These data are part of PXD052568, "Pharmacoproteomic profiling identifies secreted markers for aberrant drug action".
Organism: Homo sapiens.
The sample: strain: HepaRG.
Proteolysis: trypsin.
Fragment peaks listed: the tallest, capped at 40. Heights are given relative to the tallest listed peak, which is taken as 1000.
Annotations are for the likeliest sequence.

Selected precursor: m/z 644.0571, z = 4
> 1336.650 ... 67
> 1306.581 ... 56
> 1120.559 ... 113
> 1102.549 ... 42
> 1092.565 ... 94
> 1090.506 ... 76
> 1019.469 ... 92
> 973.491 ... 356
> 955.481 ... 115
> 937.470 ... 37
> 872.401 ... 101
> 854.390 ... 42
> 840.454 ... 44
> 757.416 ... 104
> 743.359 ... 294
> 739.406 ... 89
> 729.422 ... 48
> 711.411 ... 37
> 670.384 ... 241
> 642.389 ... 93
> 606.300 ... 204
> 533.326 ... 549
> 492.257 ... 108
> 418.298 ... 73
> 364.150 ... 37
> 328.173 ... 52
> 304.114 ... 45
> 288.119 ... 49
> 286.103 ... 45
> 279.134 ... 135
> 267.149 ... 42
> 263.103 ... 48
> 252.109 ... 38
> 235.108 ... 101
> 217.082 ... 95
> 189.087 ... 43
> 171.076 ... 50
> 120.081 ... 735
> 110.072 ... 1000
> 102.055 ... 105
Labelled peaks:
- y2, 279.134
- y4, 492.257
- y5, 606.300
- y6, 743.359
- y7, 872.401
- y8, 1019.469
- y9, 1090.506
- y11, 1306.581
- b1, 418.298
- b2, 533.326
- b3, 670.384
- b4, 757.416
- b6, 973.491
- b7, 1120.559
- y7-18, 854.390
- b4-18, 739.406
- b5-18, 840.454
- b6-18, 955.481
- b7-18, 1102.549
- b9-18, 1336.650
- a3, 642.389
- a4, 729.422
- a7, 1092.565
- internal ST-18, 171.076
- internal ST, 189.087
- internal TD, 217.082
- internal FS, 235.108
- internal HN, 252.109
- internal DF, 263.103
- internal STD-18, 286.103
- internal SEA, 288.119
- internal STD, 304.114
- internal NGR, 328.173
- internal TDF, 364.150
- imm(E), 102.055
- imm(H), 110.072
- imm(F), 120.081
Plausible peptides: {"[TMTpro]-LDHSTDFFSEAFEHNGRPY": "very strong"}
Precursor error: +1.9 ppm; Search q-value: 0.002; Source protein: 1,4-alpha-glucan-branching enzyme (GBE1, Q04446); Protein positions: 663-681; Organism: Homo sapiens; Residues the ladder does not order: T5-D6, S9-E10, G16-R17, P18-Y19